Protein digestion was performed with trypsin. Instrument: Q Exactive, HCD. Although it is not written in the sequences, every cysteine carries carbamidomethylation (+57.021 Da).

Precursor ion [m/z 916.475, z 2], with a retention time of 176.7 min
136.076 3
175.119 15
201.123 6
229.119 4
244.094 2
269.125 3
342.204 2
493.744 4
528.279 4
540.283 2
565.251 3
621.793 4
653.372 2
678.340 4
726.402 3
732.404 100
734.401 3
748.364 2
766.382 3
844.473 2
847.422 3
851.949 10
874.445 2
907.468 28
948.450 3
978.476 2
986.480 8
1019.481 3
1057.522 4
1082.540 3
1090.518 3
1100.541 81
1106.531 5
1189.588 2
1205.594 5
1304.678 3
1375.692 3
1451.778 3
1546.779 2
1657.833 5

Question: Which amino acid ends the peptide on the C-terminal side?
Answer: That is arginine (R).

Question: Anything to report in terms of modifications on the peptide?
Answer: Yes, this peptide carries deamidation on Q4.

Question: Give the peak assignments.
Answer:
y1	175.119
y6	732.404
y7	847.422
y8	978.476
y9	1106.531
y10	1205.594
y11	1304.678
y13	1546.779
y14²⁺	851.949
b4	528.279
b6	726.402
b9	1100.541
b14	1657.833
b2-NH3	269.125
b9-H2O	1082.540
p-H2O²⁺	907.468
int. Q[Deamidated]V-CO	201.123
int. Q[Deamidated]V	229.119
int. LQ[Deamidated]V	342.204

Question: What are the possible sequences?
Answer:
- ERLQ[Deamidated]VVQMDPAFLER, almost certain

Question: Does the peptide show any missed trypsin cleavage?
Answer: Missed sites: 1, after R2.